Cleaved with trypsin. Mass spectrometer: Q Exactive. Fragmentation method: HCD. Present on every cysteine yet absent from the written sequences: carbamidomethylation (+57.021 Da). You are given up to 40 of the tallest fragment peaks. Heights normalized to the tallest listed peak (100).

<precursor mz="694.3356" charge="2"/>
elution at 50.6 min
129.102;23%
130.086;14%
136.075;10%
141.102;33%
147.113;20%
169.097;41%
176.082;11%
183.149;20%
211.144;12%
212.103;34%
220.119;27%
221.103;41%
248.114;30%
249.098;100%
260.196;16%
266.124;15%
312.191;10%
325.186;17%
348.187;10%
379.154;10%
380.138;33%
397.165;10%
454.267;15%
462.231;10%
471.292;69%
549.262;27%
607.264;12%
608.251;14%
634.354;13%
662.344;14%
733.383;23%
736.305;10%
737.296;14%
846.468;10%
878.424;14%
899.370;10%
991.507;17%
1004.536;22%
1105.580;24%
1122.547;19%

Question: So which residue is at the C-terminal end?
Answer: Lysine, i.e. K.

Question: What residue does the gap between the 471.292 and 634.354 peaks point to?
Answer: The gap comes to 163.062. The residue that fits is tyrosine (Y), residue mass 163.063.

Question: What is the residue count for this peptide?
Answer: A total of 11 residues.

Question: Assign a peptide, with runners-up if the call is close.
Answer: QHMLDEYPNLK
Chance of being right: 99%
Lower-ranked matches: n/a

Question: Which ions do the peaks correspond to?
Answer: 129.102: y1-18 | 130.086: y1-17 | 136.075: immonium Y | 147.113: y1 | 212.103: int PN | 248.114: b2-18 | 249.098: b2-17 | 260.196: y2 | 266.124: b2 | 325.186: int PNL | 379.154: b3-18 | 380.138: b3-17 | 397.165: b3 | 454.267: y4-17 | 471.292: y4 | 607.264: b5-18 | 608.251: b5-17 | 634.354: y5 | 736.305: b6-18 | 737.296: b6-17 | 878.424: y7 | 899.370: b7-18 | 991.507: y8 | 1122.547: y9

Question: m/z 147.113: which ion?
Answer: You are looking at y1 at m/z 147.113, which corresponds to the last residue (K), charge 1+.